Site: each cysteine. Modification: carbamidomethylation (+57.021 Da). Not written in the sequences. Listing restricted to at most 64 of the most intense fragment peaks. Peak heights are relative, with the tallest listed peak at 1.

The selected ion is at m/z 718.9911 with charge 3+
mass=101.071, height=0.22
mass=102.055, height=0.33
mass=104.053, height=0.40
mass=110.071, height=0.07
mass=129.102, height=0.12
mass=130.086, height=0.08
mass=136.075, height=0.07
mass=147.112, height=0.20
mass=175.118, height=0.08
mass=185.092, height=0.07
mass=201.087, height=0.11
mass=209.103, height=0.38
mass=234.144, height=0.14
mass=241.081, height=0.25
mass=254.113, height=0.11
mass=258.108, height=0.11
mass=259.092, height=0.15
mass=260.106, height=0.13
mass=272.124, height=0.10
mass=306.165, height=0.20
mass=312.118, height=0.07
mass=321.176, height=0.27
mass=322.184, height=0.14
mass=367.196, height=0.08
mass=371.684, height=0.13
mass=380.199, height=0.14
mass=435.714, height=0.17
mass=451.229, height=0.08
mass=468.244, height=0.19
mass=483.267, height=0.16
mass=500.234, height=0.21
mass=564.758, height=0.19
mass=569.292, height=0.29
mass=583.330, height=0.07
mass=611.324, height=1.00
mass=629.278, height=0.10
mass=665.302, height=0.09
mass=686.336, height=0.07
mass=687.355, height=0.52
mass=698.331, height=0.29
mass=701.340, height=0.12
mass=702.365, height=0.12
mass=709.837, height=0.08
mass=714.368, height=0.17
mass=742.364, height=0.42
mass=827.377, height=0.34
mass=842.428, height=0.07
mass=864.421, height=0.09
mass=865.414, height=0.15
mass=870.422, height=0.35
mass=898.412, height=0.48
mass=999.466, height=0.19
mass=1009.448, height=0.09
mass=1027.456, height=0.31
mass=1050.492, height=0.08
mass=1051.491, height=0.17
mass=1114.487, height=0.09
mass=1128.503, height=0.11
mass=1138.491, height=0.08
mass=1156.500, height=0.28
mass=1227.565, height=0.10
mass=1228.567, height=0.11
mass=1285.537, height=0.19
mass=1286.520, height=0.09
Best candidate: RPASAQMQEEEAEETFSSK
Reliability: firm, 99%
PTMs: none
Formula: C88H139N25O36S
Calculated mass: 2153.9535 Da
Cleavages seen: 14 of 18
Source protein: Wbp11/ELF5/Saf1 N-terminal domain-containing protein (AXG93_40s1150, A0A176WBL2)
Residues: 316-334
Observed mass: 2153.951 Da
Residues the ladder does not order: R1-A5
Matched peaks:
101.071 Imm-Q
102.055 Imm-E
104.053 Imm-M
129.102 y1-H2O
130.086 y1-NH3
147.112 y1
201.087 internal EA
234.144 y2
241.081 internal EE-H2O
258.108 internal QE
259.092 internal EE
260.106 internal QM
306.165 b6++
321.176 y3
371.684 b7++
435.714 b8++
468.244 y4
483.267 b5
500.234 b9++
564.758 b10++
569.292 y5
583.330 a6
611.324 b6
629.278 b11++
698.331 y6
714.368 a7
742.364 b7
827.377 y7
842.428 a8
870.422 b8
898.412 y8
999.466 b9
1009.448 y9-H2O
1027.456 y9
1128.503 b10
1138.491 y10-H2O
1156.500 y10
1285.537 y11

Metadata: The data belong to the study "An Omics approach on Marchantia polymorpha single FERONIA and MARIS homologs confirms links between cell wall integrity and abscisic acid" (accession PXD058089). The specimen is from Marchantia polymorpha. Digestion: trypsin. Note that the data were acquired on Q Exactive Plus with HCD fragmentation.